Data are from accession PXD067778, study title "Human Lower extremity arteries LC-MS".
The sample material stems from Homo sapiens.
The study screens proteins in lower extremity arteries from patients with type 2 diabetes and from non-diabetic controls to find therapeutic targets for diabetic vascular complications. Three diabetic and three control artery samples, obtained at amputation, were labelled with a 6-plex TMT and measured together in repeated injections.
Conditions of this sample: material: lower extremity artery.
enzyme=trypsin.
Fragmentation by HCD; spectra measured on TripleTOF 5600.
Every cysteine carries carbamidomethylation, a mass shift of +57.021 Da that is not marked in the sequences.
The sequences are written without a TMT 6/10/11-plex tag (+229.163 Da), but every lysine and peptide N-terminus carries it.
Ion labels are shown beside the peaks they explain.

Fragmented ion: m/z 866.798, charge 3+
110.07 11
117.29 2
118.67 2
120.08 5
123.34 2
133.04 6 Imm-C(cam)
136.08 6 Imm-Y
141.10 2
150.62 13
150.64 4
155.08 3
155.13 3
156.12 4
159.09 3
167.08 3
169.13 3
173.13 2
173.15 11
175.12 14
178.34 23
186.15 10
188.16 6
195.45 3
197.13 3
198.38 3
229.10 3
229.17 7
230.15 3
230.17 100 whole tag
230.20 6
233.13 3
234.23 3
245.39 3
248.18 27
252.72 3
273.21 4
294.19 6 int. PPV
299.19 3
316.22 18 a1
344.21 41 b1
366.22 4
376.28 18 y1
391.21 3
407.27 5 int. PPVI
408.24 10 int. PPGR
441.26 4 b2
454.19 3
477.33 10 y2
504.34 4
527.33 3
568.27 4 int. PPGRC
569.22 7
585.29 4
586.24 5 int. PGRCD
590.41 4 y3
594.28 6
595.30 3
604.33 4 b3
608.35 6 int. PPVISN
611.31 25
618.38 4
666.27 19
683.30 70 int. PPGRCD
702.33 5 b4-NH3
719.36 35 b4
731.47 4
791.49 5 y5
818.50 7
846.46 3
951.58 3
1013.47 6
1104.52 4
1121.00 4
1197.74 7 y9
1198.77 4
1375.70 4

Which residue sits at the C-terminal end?
Lysine, written K.

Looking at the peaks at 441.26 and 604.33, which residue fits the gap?
The interval measures 163.07 and matches tyrosine (Y), residue mass 163.06.

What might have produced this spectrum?
* NPYDPPGRCDPPVISNITK | 99%

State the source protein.
Titin (TTN, Q8WZ42), residues 20410 to 20428.

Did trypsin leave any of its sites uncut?
1 altogether: after R8.

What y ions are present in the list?
y1, y2, y3, y5 and y9.